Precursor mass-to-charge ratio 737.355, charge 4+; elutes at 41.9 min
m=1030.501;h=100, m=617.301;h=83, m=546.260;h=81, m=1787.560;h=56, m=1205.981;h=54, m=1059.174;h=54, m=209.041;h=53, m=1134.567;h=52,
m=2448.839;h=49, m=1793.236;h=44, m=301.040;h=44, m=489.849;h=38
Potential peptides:
- SAHHLALGM[Oxidation]VTPQESAAQAPTGSAAGGAADR, weak
Marked peaks:
546.260	y_6
617.301	y_7
1030.501	y_12
1134.567	b_11

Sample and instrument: In terms of species, the sample is from Nitrospira moscoviensis. Proteolytic enzyme: trypsin. Measurements were performed with Q Exactive as the instrument.